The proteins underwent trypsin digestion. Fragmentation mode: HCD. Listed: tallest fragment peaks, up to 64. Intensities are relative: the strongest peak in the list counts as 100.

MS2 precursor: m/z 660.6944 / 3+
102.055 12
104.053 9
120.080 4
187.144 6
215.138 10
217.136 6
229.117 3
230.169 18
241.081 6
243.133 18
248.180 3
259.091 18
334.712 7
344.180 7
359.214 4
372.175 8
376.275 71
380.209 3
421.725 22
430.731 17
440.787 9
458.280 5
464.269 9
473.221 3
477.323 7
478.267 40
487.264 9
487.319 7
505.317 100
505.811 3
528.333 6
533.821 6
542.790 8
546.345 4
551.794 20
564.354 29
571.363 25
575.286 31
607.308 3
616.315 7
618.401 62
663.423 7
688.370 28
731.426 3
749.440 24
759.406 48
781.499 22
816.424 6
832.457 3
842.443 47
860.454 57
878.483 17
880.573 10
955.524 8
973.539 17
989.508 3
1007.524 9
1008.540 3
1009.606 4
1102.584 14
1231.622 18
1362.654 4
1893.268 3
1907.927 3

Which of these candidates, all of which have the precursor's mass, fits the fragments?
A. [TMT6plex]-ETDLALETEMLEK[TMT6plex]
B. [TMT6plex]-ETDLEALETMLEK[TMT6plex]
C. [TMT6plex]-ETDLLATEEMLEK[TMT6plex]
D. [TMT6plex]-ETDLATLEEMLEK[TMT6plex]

D, sequence [TMT6plex]-ETDLATLEEMLEK[TMT6plex]. Matched b and y ion counts: 12 for A, 9 for B, 13 for C and 15 for D.

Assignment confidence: 99%
Peak identities:
102.06,immonium E
104.05,immonium M
187.14,int(TL-CO)
215.14,int(TL)
229.12,int(DL)
230.17,cleaved tag
241.08,int(EE-H2O)
243.13,int(LE)
259.09,int(EE)
344.18,int(TLE)
359.21,b1
372.18,int(LEE)
376.28,y1
473.22,int(TLEE)
505.32,y2
575.29,b3
618.40,y3
688.37,b4
731.43,y4-H2O
749.44,y4
759.41,b5
832.46,a6
842.44,b6-H2O
860.45,b6
878.48,y5
955.52,b7-H2O
973.54,b7
989.51,y6-H2O
1007.52,y6
1102.58,b8
1231.62,b9
1362.65,b10